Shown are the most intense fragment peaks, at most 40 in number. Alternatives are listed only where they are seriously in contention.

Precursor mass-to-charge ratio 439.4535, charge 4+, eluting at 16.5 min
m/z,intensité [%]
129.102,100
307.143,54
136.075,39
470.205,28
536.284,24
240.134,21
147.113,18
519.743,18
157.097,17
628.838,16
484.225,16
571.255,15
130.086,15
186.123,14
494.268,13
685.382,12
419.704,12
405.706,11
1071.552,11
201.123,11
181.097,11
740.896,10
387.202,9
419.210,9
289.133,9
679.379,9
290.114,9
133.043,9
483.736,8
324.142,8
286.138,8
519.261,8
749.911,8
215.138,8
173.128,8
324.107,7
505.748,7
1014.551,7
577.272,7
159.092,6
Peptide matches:
1. QKFQWHEAETYC(+57.02)K [very likely, 90%]
Formula: C79H111N21O23S; Calculated mass: 1753.7882 Da; Explained intensity: 64%; Protein match: Macrophage mannose receptor 1 (MRC1, P22897); Residues: 1112-1124; Taxon: Homo sapiens; Precursor neutral mass: 1753.785 Da; Order not fixed by the main ion series: Q1-E9
Peaks accounted for:
* 129.102 = y1-18
* 130.086 = y1-17
* 133.043 = C(cam) immonium
* 136.075 = Y immonium
* 147.113 = y1
* 159.092 = W immonium
* 240.134 = b2-17
* 289.133 = y2-18
* 290.114 = y2-17
* 307.143 = y2
* 387.202 = b3-17
* 419.210 = b6-18^2
* 419.704 = b6-17^2
* 470.205 = y3
* 483.736 = b7-18^2
* 484.225 = b7-17^2
* 519.261 = b8-18^2
* 519.743 = b8-17^2
* 571.255 = y4

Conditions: Sample from Homo sapiens. Sample details: material: extracellular vesicles from monocyte-derived macrophages. Protease used: trypsin. The method of fragmentation was HCD.